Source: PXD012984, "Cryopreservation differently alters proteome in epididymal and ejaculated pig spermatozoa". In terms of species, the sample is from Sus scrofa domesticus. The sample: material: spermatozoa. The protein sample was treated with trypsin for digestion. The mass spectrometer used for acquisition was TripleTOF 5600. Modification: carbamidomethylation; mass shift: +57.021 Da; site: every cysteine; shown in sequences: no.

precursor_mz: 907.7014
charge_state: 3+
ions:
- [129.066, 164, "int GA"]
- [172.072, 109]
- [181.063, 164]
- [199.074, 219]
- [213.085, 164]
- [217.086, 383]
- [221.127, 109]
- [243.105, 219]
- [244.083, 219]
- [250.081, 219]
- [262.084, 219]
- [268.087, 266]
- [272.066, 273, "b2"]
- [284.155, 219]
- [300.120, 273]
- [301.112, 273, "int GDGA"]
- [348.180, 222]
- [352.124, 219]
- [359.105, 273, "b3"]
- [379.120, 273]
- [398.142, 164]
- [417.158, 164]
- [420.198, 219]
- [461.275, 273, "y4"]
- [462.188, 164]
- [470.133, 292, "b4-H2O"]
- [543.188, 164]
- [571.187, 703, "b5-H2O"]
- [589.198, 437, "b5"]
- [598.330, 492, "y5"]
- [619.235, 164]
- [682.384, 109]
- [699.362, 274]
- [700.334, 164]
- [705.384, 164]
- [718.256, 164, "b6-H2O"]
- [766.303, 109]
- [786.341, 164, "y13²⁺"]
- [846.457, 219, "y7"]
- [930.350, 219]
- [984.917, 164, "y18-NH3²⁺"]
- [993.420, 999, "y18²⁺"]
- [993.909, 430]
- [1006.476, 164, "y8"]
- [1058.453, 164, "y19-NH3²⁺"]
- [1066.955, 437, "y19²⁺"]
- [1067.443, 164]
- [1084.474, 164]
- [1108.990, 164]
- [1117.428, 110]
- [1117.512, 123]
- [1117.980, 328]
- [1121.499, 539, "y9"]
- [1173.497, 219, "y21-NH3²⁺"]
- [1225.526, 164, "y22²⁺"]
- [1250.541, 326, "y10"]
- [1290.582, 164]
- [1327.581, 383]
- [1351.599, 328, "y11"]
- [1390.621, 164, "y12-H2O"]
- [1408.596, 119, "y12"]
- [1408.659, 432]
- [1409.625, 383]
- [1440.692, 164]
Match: [-17.0265]-QCSETFGDGANYGTEDCFTHLNSK, 99%
Formula: C113H161N31O44S2
Explained intensity: 47%
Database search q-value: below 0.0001
Observed mass: 2720.082 Da
Order not fixed by the main ion series: Q1-C2, E4-T5, G7-N11, F18-T19, L21-K24